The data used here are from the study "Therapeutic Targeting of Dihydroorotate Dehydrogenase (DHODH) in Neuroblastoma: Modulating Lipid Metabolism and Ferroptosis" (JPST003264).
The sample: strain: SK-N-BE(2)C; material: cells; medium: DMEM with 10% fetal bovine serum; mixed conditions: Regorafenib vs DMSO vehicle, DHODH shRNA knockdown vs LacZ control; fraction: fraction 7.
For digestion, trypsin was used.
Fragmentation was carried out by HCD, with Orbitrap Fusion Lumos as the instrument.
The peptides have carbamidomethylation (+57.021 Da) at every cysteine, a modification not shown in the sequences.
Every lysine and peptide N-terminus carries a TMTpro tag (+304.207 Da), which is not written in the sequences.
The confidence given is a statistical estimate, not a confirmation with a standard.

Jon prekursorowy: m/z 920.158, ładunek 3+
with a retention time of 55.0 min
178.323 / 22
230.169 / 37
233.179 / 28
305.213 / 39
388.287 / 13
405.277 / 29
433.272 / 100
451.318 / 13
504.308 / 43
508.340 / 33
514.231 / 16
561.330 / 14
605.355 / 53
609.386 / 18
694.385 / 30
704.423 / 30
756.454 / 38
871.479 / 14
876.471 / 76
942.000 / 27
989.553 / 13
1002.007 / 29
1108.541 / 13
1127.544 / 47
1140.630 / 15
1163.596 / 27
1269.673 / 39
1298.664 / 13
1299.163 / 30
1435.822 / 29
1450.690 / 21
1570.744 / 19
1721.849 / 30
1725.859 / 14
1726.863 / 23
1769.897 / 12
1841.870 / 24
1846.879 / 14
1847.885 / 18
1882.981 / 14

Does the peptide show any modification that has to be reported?
No, there is none to report.

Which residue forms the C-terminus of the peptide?
It is lysine (K).

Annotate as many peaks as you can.
451.318 y1+, 508.340 y2+, 609.386 y3+, 756.454 y4+, 871.479 y5+, 1269.673 y9+, 1769.897 y13+, 1882.981 y14+, 942.000 y14++, 1163.596 y19++, 433.272 b1+, 504.308 b2+, 605.355 b3+, 704.423 b4+, 876.471 b6+, 989.553 b7+, 1002.007 b16++, 405.277 a1+, 514.231 int. PGMLD, 305.213 cleaved tag

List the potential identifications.
QATVGDINTERPGMLDFTGK, probability 0.99